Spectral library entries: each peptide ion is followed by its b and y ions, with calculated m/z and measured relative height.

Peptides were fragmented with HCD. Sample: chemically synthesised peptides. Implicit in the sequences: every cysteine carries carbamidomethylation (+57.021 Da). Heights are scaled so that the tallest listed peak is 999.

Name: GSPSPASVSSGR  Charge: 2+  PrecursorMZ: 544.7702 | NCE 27
145.061 20 b2
242.114 20 b3
329.146 70 b4
380.701 340 y8^2
406.204 90 y4
424.217 40 y9^2
472.743 999 y10^2
505.273 40 y5
516.259 30 y11^2
592.305 70 y6
663.342 40 y7
760.395 470 y8
847.427 100 y9
857.400 30 b10
944.480 70 y10

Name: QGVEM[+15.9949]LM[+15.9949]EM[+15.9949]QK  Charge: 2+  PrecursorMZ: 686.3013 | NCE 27
147.113 346 y1
186.087 346 b2
275.171 269 y2
285.156 653 b3
414.198 154 b4
422.207 423 y3
479.706 269 y7^2
551.249 692 y4
561.234 77 b5
593.761 154 y9^2
674.318 115 b6
698.285 999 y5
811.369 999 y6
958.404 692 y7
1087.447 653 y8
1186.515 115 y9
1243.537 115 y10

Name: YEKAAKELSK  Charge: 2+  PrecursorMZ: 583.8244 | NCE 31
147.113 250 y1
234.145 480 y2
293.113 999 b2
437.771 659 y8^2
467.256 10 b8^2
502.293 210 y9^2
510.772 20 b9^2
746.441 20 y7
874.536 549 y8
933.504 120 b8
1003.578 70 y9
1020.536 50 b9

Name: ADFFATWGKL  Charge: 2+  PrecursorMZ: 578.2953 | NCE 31
132.102 210 y1
187.071 360 b2
260.197 330 y2
317.218 430 y3
334.140 539 b3
481.208 70 b4
485.263 40 y8^2
503.298 370 y4
552.245 50 b5
604.345 509 y5
653.293 40 b6
675.382 999 y6
822.451 719 y7
969.519 310 y8
1084.546 130 y9

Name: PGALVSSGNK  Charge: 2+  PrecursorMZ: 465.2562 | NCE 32
147.113 150 y1
155.081 519 b2
226.119 909 b3
261.156 80 y2
318.177 100 y3
339.203 380 b4
405.209 170 y4
438.271 90 b5
492.241 539 y5
591.310 619 y6
704.394 260 y7
775.431 370 y8
832.452 999 y9

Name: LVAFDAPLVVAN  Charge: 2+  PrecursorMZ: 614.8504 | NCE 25
133.061 869 y1
204.098 999 y2
213.160 370 b2
284.197 130 b3
303.166 360 y3
402.235 60 y4
431.265 30 b4
546.292 60 b5
612.372 240 y6
617.329 210 b6
683.409 40 y7
714.382 170 b7
827.466 350 b8
926.535 929 b9
945.504 20 y9
1016.541 50 y10
1025.603 310 b10

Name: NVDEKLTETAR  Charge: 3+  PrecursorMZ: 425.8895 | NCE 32
174.106 20 y3^2
175.119 200 y1
214.119 90 b2
246.156 110 y2
289.151 20 y5^2
347.204 430 y3
409.740 270 y7^2
474.261 120 y8^2
476.246 430 y4
531.775 280 y9^2
577.294 999 y5
581.309 40 y10^2
690.378 819 y6
818.473 120 y7
947.516 10 y8

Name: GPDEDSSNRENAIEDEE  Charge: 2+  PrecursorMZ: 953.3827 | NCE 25
148.060 250 y1
155.081 70 b2
270.108 280 b3
277.103 320 y2
392.130 440 y3
399.151 220 b4
514.178 300 b5
521.173 909 y4
601.210 110 b6
634.257 390 y5
636.758 509 b12^2
688.242 40 b7
693.300 340 b13^2
705.294 150 y6
757.821 579 b14^2
802.285 30 b8
815.335 999 b15^2
818.832 20 y14^2
819.337 70 y7
879.856 739 b16^2
924.872 40 y16^2
948.379 40 y8
958.386 140 b9
1087.429 200 b10
1104.480 80 y9
1201.472 250 b11
1218.523 70 y10
1272.509 440 b12
1305.555 100 y11
1385.593 989 b13
1392.587 150 y12
1507.614 130 y13
1514.635 250 b14
1629.662 120 b15
1636.657 40 y14
1751.684 30 y15

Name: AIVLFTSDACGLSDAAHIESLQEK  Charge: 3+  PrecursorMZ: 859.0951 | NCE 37
147.113 160 y1
185.128 999 b2
276.155 90 y2
284.197 889 b3
397.281 90 b4
404.214 60 y3
517.298 60 y4
563.299 40 y10^2
604.330 170 y5
664.328 50 y12^2
720.870 10 y13^2
733.373 210 y6
749.381 50 y14^2
829.396 70 y15^2
846.457 280 y7
847.456 90 b8
864.915 40 y16^2
965.944 20 y18^2
983.516 160 y8
1016.468 40 y19^2
1054.553 70 y9
1078.524 10 b10
1125.590 120 y10
1240.617 70 y11
1327.649 170 y12
1440.733 30 y13
1497.754 80 y14

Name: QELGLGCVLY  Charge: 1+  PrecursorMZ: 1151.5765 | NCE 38
182.081 55 y1
258.108 999 b2
295.165 139 y2
371.193 527 b3
394.234 55 y3
428.214 500 b4
541.298 111 b5
598.320 111 b6
758.350 55 b7

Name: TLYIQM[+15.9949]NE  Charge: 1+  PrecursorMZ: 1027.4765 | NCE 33
215.139 759 b2
262.103 200 y2
378.202 999 b3
409.139 450 y3
491.286 130 b4
537.197 210 y4
619.345 70 b5
650.281 50 y5
766.380 30 b6
813.345 30 y6

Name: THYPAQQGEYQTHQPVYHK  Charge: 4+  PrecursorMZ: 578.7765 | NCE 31
147.113 129 y1
239.114 430 b2
250.119 86 b4^2
284.172 247 y2
285.637 150 b5^2
349.666 193 b6^2
402.177 999 b3
413.696 32 b7^2
442.206 43 b8^2
447.235 150 y3
454.741 43 y7^2
499.230 140 b4
505.264 97 y8^2
569.294 64 y9^2
570.267 784 b5
643.356 376 y5
650.825 301 y10^2
698.326 301 b6
715.347 118 y11^2
743.857 752 y12^2
771.415 54 y6
807.887 107 y13^2
826.384 43 b7
883.406 32 b8
908.474 118 y7
1009.521 107 y8
1137.580 21 y9

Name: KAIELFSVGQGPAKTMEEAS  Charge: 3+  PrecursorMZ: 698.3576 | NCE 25
106.050 261 y1
177.087 261 y2
306.130 43 y3
313.223 43 b3
482.226 87 y9^2
555.350 130 b5
565.814 239 b11^2
702.419 152 b6
764.430 87 b15^2
789.451 152 b7
829.950 130 b16^2
888.519 369 b8
894.472 478 b17^2
945.540 369 b9
958.993 999 b18^2
963.445 152 y9
994.512 195 b19^2
1020.467 109 y10
1073.599 109 b10